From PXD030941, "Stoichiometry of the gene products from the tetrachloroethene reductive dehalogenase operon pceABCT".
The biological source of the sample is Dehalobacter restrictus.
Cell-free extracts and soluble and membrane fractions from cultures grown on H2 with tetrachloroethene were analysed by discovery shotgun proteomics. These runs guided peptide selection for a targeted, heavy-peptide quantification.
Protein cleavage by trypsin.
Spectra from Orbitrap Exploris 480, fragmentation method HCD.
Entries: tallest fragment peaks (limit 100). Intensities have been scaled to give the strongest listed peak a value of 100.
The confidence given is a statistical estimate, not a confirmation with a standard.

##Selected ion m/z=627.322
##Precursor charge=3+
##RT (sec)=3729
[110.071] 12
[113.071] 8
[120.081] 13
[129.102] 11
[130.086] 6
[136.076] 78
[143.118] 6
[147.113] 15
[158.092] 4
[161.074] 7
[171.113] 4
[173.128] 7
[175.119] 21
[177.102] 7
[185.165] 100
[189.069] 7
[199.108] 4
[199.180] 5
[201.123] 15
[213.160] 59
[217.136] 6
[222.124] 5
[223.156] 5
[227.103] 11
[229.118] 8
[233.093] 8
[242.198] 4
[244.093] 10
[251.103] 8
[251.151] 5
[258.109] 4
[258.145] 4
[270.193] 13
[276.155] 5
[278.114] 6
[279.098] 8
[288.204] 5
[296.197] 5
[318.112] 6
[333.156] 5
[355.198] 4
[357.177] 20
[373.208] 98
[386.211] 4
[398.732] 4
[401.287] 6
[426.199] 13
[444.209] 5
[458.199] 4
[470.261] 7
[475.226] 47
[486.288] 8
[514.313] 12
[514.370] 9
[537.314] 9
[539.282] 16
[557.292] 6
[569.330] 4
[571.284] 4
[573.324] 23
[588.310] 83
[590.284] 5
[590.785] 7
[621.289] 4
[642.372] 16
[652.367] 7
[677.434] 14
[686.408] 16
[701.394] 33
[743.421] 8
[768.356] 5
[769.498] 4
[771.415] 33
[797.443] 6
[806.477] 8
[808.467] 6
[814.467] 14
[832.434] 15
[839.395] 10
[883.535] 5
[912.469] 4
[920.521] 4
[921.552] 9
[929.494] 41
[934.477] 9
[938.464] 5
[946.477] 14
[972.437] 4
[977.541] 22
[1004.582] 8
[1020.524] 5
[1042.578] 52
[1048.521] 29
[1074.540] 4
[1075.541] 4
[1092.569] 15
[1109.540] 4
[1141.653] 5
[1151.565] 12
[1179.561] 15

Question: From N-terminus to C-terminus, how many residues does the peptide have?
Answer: 15 residues long.

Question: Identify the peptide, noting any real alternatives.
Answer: {"RIPFQEYNMILGNER": "very high, 99%"}

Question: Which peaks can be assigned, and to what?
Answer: 175.12 [y1]; 475.23 [y4]; 588.31 [y5]; 701.39 [y6]; 832.43 [y7]; 946.48 [y8]; 1109.54 [y9]; 270.19 [b2]; 514.31 [b4]; 642.37 [b5]; 771.42 [b6]; 386.21 [b6^2]; 934.48 [b7]; 1048.52 [b8]; 1179.56 [b9]; 590.28 [b9^2]; 158.09 [y1-NH3]; 458.20 [y4-NH3]; 571.28 [y5-NH3]; 242.20 [a2]; 743.42 [a6]; 1020.52 [a8]; 1151.57 [a9]; 120.08 [imm(F)]; 136.08 [imm(Y)]; 590.79 [b9^2+i]
Another precursor seems to contribute: LVIDQISIPEK (2+, m/z 627.87): 147.11 [y1]; 213.16 [b2]; 276.16 [y2]; 373.21 [y3]; 486.29 [y4]; 569.33 [b5]; 573.32 [y5]; 686.41 [y6]; 814.47 [y7]; 929.49 [y8]; 1042.58 [y9]; 1141.65 [y10]